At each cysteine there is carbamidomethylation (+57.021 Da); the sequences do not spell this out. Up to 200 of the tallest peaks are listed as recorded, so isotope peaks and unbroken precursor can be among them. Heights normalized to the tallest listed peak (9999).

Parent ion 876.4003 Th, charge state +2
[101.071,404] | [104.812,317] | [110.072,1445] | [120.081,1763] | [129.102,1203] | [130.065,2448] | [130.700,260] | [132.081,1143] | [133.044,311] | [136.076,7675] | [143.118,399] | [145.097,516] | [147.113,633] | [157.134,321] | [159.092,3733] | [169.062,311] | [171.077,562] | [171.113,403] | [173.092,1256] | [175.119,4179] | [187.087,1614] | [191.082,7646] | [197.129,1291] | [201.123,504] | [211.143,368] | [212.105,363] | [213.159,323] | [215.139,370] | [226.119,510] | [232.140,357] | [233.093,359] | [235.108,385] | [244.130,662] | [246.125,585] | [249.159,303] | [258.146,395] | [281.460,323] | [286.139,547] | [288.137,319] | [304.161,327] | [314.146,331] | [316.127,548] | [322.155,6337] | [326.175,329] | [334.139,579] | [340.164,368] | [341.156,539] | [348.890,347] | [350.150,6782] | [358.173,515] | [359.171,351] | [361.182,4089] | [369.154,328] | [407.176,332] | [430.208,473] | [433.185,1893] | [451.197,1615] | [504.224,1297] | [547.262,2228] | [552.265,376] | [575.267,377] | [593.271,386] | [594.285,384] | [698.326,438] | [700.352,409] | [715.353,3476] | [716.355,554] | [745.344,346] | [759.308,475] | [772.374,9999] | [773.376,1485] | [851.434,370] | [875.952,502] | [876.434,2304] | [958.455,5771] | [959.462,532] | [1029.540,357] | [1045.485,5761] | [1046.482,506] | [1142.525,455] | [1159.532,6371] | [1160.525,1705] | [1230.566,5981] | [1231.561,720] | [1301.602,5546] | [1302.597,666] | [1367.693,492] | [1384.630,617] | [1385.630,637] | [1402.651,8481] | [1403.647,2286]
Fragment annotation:
175.119  y1
304.161  y2
361.182  y3
547.262  y4
715.353  y6
772.374  y7
958.455  y8
1045.485  y9
1159.532  y10
1230.566  y11
1301.602  y12
1402.651  y13
350.150  b2
451.197  b3
593.271  b5
698.326  y6-NH3
1384.630  y13-H2O
1385.630  y13-NH3
433.185  b3-H2O
504.224  b4-H2O
575.267  b5-H2O
322.155  a2
145.097  int. TA-CO
173.092  int. TA
226.119  int. GPA
244.130  int. TAA
288.137  int. WT
358.173  int. TAAN
359.171  int. WTA
430.208  int. WTAA
136.076  imm(Y)
159.092  imm(W)
716.355  y6+i
773.376  y7+i
959.462  y8+i
1046.482  y9+i
1231.561  y11+i
1302.597  y12+i
1403.647  y13+i
Possible sequences: {"YWTAANSWGPAWGER": 0.99}
Modifications: none
Chemical formula: C82H106N22O22
Calculated mass: 1750.7852 Da
Mass error: +0.5 ppm
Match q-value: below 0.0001
Protein match: Tubulointerstitial nephritis antigen-like (TINAGL1, Q9GZM7)
Location: 420-434
Order not fixed by the main ion series: Y1-W2, P10-A11

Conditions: Sample organism: Homo sapiens. The sample: material: tumor tissue; clinical group: adamantinomatous craniopharyngioma. Cleaved with trypsin. Instrument and fragmentation method: Q Exactive Plus, HCD.